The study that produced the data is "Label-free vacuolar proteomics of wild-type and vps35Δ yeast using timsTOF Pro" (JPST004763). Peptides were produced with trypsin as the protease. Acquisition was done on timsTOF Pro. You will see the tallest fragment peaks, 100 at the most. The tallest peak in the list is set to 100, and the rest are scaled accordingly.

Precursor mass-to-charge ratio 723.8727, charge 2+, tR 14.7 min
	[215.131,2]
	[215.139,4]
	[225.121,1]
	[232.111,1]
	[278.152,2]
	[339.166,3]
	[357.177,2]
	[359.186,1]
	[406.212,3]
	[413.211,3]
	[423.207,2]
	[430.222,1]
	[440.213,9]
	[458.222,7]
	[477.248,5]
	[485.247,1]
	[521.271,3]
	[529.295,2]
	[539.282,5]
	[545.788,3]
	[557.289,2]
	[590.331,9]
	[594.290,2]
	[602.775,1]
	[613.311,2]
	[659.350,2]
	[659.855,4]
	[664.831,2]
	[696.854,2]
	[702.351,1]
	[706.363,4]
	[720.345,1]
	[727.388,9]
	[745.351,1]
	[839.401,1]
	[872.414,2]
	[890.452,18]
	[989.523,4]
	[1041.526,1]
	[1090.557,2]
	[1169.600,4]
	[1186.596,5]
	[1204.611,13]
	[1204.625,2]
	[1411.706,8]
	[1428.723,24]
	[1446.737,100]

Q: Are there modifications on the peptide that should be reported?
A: No, none.

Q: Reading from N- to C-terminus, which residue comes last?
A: Lysine (K).

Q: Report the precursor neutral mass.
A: Applying (m/z − 1.00728) × 2 yields 1445.731 Da.

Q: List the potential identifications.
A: EINTVYHLAQMK
Estimated probability: 0.99

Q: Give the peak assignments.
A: 278.152 -> y2, 406.212 -> y3, 477.248 -> y4, 590.331 -> y5, 727.388 -> y6, 890.452 -> y7, 989.523 -> y8, 1090.557 -> y9, 545.788 -> y9²⁺, 1204.611 -> y10, 659.350 -> y11²⁺, 357.177 -> b3, 458.222 -> b4, 557.289 -> b5, 720.345 -> b6, 1041.526 -> b9, 521.271 -> b9²⁺, 1169.600 -> b10, 1186.596 -> y10-H2O, 594.290 -> y10-NH3²⁺, 225.121 -> b2-H2O, 339.166 -> b3-H2O, 440.213 -> b4-H2O, 539.282 -> b5-H2O, 702.351 -> b6-H2O, 839.401 -> b7-H2O, 215.139 -> a2, 529.295 -> a5, 1446.737 -> prec, 485.247 -> YHLA internal

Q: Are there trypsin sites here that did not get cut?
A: No missed cleavages.

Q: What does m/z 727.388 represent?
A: At m/z 727.388 the ion is y6, which denotes the last 6 residues (HLAQMK), charge 1+.

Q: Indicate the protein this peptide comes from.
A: Nuclear membrane organization protein APQ12 (APQ12, P40532), residues 121 to 132.

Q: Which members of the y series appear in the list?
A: y2, y3, y4, y5, y6, y7, y8, y9, y10 and y11.